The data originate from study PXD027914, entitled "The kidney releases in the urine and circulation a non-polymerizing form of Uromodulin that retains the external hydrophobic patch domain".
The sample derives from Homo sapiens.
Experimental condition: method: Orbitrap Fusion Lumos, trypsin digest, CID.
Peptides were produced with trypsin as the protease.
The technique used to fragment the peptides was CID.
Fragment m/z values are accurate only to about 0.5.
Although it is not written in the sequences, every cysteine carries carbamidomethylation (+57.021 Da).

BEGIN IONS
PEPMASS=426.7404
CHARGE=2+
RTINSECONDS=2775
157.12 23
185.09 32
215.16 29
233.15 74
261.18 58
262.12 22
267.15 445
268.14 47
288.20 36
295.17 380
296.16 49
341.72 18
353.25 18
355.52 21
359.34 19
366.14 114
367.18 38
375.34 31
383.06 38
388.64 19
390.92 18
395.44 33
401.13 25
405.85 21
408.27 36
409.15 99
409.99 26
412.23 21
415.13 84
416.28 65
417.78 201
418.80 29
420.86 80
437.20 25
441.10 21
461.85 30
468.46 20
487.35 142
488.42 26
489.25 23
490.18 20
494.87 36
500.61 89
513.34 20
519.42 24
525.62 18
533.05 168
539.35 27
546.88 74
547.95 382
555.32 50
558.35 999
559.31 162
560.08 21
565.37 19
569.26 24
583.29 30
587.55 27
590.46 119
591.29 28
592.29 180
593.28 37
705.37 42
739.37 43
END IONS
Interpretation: FFAAQLR
ID confidence: probable, 95%
Modified residues: none
Formula: C41H61N11O9
Calculated monoisotopic mass: 851.4654 Da
Error: +1.0 ppm
Intensity explained: 54%
Bonds covered: 5 of 6
Observed mass: 851.466 Da
Residues the ladder does not order: L6-R7
Ions assigned:
157.12  y1-H2O
267.15  a2
288.20  y2
295.17  b2
366.14  b3
367.18  b3 isotope
409.15  a4
416.28  y3
417.78  prec-H2O++
437.20  b4
487.35  y4
488.42  y4 isotope
558.35  y5
559.31  y5 isotope
565.37  b5
705.37  y6